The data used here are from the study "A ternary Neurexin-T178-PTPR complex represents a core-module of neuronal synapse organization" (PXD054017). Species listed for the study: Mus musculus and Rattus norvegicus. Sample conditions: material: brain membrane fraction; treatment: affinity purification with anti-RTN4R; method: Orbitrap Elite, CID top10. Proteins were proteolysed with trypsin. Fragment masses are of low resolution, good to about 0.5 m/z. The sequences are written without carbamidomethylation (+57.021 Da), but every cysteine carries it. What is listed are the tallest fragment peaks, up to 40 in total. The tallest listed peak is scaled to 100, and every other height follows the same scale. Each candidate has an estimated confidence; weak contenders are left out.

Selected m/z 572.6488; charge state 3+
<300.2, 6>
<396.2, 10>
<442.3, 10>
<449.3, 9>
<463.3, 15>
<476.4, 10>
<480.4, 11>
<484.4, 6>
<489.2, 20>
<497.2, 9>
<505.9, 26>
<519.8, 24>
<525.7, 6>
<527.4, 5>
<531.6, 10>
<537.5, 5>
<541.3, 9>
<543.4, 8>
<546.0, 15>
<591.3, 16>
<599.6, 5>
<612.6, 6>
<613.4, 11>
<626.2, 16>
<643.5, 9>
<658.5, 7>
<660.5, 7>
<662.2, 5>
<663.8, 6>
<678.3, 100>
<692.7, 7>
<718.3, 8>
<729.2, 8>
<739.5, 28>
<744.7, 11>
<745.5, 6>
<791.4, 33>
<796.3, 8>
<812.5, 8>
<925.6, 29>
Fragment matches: [(396.2, "y7^2"), (463.3, "b8^2"), (476.4, "y4"), (480.4, "y8-H2O^2"), (484.4, "b4"), (489.2, "y8^2"), (519.8, "b9^2"), (527.4, "a5"), (546.0, "y9^2"), (591.3, "y5"), (678.3, "y6"), (739.5, "b7"), (791.4, "y7"), (925.6, "b8")]
What it could be: {"LKELAALWLSDNQSK": 0.99}
Modified residues: none; Measured neutral mass: 1714.925 Da